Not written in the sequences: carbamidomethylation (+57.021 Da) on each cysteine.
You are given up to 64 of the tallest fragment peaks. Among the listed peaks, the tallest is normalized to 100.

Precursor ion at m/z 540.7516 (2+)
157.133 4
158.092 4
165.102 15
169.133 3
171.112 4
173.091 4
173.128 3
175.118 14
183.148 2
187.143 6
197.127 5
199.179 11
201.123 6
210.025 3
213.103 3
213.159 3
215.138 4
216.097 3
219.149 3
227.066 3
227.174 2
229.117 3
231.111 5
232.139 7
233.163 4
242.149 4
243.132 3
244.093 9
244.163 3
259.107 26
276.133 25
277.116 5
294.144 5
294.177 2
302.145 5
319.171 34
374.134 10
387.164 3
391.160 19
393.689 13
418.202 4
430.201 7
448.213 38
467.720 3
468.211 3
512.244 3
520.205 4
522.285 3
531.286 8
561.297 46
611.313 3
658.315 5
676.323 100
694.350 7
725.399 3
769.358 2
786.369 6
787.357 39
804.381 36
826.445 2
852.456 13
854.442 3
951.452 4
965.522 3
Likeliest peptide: [+42.0106]-SFQDLESGR (confidence 99%)
PTMs: acetylation on the N-terminus; Elemental formula: C45H69N13O18; Error: +0.3 ppm
Interpreted peaks:
175.12: y1
232.14: y2
319.17: y3
448.21: y4
561.30: y5
676.32: y6
804.38: y7
951.45: y8
277.12: b2
520.21: b4
158.09: y1-NH3
302.15: y3-NH3
430.20: y4-H2O
216.10: y4-NH3 2+
658.32: y6-H2O
786.37: y7-H2O
787.36: y7-NH3
393.69: y7-H2O 2+
467.72: y8-NH3 2+
259.11: b2-H2O
387.16: b3-H2O
201.12: DL-CO internal
215.14: LE-CO internal
229.12: DL internal
243.13: LE internal
244.09: QD internal
276.13: FQ internal
391.16: FQD internal

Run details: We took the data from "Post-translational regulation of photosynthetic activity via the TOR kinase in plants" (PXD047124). Species: Nicotiana benthamiana. Sample details: material: leaf; treatment: biotin labelling; extract: streptavidin enrichment of biotinylated proteins. Digestion of the proteins employed trypsin. The peptide ions were fragmented by HCD; the mass spectrometer was Q Exactive.